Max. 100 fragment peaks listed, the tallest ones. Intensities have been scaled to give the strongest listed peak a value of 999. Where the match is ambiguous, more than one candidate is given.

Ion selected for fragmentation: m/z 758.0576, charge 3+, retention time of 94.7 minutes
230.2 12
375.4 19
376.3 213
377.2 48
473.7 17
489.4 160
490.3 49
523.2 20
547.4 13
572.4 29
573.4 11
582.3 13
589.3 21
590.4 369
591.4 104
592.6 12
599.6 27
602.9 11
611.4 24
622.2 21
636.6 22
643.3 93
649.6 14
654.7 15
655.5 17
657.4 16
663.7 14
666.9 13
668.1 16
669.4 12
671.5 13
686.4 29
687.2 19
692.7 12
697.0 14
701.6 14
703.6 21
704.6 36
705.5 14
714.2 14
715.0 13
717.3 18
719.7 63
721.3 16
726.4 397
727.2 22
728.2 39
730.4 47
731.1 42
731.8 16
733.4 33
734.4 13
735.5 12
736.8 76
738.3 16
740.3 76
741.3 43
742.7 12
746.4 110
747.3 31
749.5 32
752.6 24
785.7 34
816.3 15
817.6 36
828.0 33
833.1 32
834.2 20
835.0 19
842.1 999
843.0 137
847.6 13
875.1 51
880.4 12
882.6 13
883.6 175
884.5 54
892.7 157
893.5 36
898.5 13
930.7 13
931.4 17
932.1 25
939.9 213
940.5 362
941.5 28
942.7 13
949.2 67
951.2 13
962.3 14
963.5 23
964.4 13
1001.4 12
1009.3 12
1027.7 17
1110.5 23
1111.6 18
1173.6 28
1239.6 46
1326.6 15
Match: [+229.1629]-QM[+15.9949]PFTEMSEENITIK[+229.1629]
Chance of being right: 60%
Other candidates: [+229.1629]-QMPFTEM[+15.9949]SEENITIK[+229.1629] 40%
These differ only in where the modification sits.
Protein match: DNA mismatch repair protein Msh2 (MSH2, P43246) | Organism: Homo sapiens | Neutral mass: 2271.151 Da
Fragment assignments (top candidate): {"y1": 376.3, "y1+i": 377.2, "y2": 489.4, "y2+i": 490.3, "y3-H2O": 572.4, "y3-H2O+i": 573.4, "y3": 590.4, "y3+i": 591.4, "b8(2+)": 599.6, "y4-NH3": 686.4, "y4": 703.6, "b4": 749.5, "y5": 817.6, "b12-H2O(2+)": 833.1, "b12(2+)": 842.1, "b13-H2O(2+)": 883.6, "b13(2+)": 892.7, "b14-H2O(2+)": 939.9, "b7": 1110.5, "b7+i": 1111.6}

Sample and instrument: Biological source: Homo sapiens. Enzymatic digestion was performed using trypsin. These are CID spectra acquired on Orbitrap Fusion Lumos. Fragment m/z values are accurate only to about 0.5.